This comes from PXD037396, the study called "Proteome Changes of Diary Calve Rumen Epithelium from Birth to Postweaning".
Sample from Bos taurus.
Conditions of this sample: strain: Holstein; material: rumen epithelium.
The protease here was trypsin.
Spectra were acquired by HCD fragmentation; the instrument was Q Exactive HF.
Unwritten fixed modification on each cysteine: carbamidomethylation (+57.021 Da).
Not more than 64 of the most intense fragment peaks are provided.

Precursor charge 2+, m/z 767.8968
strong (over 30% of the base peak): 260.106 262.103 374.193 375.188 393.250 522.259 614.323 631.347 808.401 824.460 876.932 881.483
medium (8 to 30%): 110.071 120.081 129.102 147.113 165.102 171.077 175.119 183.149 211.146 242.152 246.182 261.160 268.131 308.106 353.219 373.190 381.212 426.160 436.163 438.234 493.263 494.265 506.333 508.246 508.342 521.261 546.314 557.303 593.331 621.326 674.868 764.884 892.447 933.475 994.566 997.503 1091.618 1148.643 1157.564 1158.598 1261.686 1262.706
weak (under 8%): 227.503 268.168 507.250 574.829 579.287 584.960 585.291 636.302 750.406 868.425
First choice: EGSP[+15.9949]GPLGPIGP[+15.9949]P[+15.9949]GVR
Reliability: 75%
Assignments:
  175.119 y1
  268.131 P[+15.9949]GP internal
  381.212 P[+15.9949]GPL internal
  426.160 b5-H2O
  438.234 P[+15.9949]GPLG internal
  546.314 y11++
  557.303 y5
  574.829 y12++
  614.323 y6
  631.347 y13++
  636.302 b7-H2O
  674.868 y14++
  824.460 y8
  881.483 y9
  994.566 y10
  1091.618 y11
  1148.643 y12
  1261.686 y13